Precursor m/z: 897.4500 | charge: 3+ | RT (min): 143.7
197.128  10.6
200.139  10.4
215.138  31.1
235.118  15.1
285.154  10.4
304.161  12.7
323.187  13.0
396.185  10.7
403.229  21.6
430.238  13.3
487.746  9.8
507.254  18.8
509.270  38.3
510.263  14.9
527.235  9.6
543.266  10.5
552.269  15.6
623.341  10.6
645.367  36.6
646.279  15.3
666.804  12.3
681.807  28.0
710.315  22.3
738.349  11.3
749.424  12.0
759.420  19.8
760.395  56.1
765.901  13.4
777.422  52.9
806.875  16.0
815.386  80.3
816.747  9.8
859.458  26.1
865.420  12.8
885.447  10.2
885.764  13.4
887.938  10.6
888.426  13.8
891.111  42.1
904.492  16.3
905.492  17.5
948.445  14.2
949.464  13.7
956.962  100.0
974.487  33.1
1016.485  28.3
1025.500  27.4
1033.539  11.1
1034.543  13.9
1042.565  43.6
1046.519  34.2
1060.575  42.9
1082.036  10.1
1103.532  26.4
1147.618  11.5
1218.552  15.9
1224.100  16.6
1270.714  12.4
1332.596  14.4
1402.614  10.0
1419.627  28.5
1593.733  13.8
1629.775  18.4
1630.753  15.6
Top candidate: EIGNLLHPSVPISNDEDVDNKVER as its M+1 isotope
Certainty: 0.90
Formula: C114H185N33O42
Share of listed intensity explained: 75%
Organism: Homo sapiens
Observed mass: 2689.328 Da (M+1 peak)
Assignments:
304.161  y2
403.229  y3
645.367  y5
323.187  y5 2+
760.395  y6
859.458  y7
430.238  y7 2+
974.487  y8
487.746  y8 2+
1103.532  y9
552.269  y9 2+
1218.552  y10
1332.596  y11
666.804  y11 2+
1419.627  y12
710.315  y12 2+
1629.775  y14
815.386  y14 2+
956.962  y17 2+
1025.500  y18 2+
1082.036  y19 2+
1224.100  y22 2+
777.422  b7
1060.575  b10
1270.714  b12
543.266  y9-H2O 2+
1402.614  y12-NH3
806.875  y14-NH3 2+
948.445  y17-NH3 2+
1016.485  y18-H2O 2+
396.185  b4-H2O
509.270  b5-H2O
623.341  b6-NH3
759.420  b7-H2O
1042.565  b10-H2O
215.138  a2
749.424  a7
891.111  p-H2O 3+
197.128  internal-VP
235.118  internal-HP
285.154  internal-IGN

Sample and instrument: Source organism: Homo sapiens. Recorded for this sample: material: glioblastoma cell line cells. Note that fragmentation was by HCD.